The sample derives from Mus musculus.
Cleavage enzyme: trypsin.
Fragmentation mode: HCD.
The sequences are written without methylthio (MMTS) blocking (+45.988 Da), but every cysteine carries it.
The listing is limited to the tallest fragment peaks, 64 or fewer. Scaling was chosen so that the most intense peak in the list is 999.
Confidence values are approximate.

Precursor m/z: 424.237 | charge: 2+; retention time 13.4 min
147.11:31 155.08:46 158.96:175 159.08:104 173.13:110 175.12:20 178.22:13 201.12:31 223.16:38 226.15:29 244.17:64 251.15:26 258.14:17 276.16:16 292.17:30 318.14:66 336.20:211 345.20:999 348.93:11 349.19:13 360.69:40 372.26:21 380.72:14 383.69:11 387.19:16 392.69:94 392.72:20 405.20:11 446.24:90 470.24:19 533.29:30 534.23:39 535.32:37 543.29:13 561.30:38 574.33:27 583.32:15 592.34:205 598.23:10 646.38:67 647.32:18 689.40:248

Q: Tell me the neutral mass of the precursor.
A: Applying (m/z − 1.00728) × 2 yields 846.459 Da.

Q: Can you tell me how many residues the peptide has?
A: A total of 8 residues.

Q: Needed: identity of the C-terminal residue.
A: Residue: lysine (K).

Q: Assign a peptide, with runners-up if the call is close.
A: SAPGYKPK 0.99

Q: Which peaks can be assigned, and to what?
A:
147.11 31 y1
155.08 46 PG internal
158.96 175 none
159.08 104 b2
173.13 110 none
175.12 20 none
178.22 13 none
201.12 31 none
223.16 38 none
226.15 29 y2-H2O
244.17 64 y2
251.15 26 none
258.14 17 none
276.16 16 none
292.17 30 YK internal
318.14 66 PGY internal
336.20 211 none
345.20 999 y6²⁺
348.93 11 none
349.19 13 GYK internal
360.69 40 none
372.26 21 y3
380.72 14 y7²⁺
383.69 11 none
387.19 16 none
392.69 94 none
392.72 20 none
405.20 11 none
446.24 90 PGYK internal
470.24 19 none
533.29 30 none
534.23 39 none
535.32 37 y4
543.29 13 PGYKP internal
561.30 38 none
574.33 27 none
583.32 15 none
592.34 205 y5
598.23 10 none
646.38 67 none
647.32 18 none
689.40 248 y6

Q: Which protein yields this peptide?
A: PHD finger protein 10 (Phf10, Q9D8M7), residues 365 to 372.

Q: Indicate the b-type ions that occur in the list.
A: b2.

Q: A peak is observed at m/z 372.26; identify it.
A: The peak at m/z 372.26 is the ion y3, which here means the last 3 residues (KPK), charge 1+.

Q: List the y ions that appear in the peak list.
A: y1, y2, y3, y4, y5, y6 and y7.